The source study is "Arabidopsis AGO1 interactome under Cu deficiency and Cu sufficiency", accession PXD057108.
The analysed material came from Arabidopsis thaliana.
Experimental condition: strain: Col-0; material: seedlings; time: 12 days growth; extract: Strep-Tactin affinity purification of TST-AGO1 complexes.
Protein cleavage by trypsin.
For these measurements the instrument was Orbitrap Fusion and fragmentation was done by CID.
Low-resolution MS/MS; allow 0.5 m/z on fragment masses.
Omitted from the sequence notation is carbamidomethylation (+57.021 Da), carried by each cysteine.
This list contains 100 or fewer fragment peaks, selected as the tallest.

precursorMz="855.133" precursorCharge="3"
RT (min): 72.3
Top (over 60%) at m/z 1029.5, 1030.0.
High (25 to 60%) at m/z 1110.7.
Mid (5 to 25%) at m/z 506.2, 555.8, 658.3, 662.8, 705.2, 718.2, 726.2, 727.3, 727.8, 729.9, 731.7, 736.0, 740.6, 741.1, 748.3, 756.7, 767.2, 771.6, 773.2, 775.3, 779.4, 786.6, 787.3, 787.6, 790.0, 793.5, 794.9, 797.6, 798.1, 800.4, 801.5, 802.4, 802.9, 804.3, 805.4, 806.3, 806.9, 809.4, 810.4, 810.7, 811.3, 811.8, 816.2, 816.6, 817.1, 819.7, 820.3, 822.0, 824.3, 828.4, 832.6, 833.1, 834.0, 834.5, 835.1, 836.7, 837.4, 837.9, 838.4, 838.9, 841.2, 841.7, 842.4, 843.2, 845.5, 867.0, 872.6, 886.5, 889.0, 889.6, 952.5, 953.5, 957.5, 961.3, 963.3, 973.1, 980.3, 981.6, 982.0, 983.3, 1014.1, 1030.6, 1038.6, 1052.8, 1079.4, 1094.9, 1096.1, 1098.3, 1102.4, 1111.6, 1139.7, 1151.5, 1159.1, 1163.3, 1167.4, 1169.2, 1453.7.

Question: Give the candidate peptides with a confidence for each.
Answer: FVLEHVEEKNVEPLLEGLLEAR
P(correct): 99%
Alternative assignments: nothing close

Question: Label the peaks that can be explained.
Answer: {"658.3": "y6", "787.3": "y7", "1110.7": "y10", "806.3": "y21+++", "1453.7": "b12", "832.6": "b14++", "889.0": "b15++", "953.5": "b16++", "982.0": "b17++", "727.3": "b12++ or y13++"}

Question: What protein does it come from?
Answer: Alpha-glucan water dikinase 1, chloroplastic (GWD1, Q9SAC6), residues 753 to 774 (other genes whose proteins hold it: 3).

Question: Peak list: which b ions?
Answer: b12, b14, b15, b16 and b17.